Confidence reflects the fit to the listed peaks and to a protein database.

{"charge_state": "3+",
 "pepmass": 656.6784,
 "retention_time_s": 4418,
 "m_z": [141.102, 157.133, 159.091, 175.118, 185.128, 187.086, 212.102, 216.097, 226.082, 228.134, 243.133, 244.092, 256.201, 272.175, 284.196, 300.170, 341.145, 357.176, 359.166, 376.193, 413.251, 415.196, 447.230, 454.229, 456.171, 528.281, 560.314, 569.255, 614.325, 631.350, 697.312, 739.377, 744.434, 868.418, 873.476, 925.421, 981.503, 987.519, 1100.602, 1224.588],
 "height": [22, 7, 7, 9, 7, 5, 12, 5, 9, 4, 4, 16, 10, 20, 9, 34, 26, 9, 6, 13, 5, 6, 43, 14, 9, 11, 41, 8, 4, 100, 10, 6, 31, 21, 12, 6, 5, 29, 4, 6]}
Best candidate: IWLDPNEINEIALANSR
Confidence: 99%
Also possible: none close
Chemical formula: C87H138N24O28 | Monoisotopic mass: 1967.0112 Da | Cleavages seen: 13 of 16 | Protein: Ribosomal protein L19 (PHATRDRAFT_30262, B7GAA5) | Protein's organism: Phaeodactylum tricornutum
Peaks accounted for: [(157.133, "IA-CO internal"), (159.091, "immonium W"), (175.118, "y1"), (185.128, "IA internal"), (212.102, "PN internal"), (216.097, "NE-CO internal"), (226.082, "NE-H2O internal"), (228.134, "IN internal"), (243.133, "EI internal"), (244.092, "NE internal"), (272.175, "a2"), (300.170, "b2"), (341.145, "PNE internal"), (357.176, "NEI internal"), (359.166, "y3-NH3"), (376.193, "y3"), (413.251, "b3"), (415.196, "WLD internal"), (447.230, "y4"), (454.229, "PNEI internal"), (456.171, "DPNE internal"), (528.281, "b4"), (560.314, "y5"), (614.325, "y6-NH3"), (631.350, "y6"), (697.312, "PNEINE internal"), (739.377, "b6"), (744.434, "y7"), (868.418, "b7"), (873.476, "y8"), (981.503, "b8"), (987.519, "y9"), (1100.602, "y10"), (1224.588, "b10")]

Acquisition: Organism: Phaeodactylum tricornutum. Recorded for this sample: material: cells. The proteins had been digested by trypsin. Acquisition was done on Q Exactive Plus.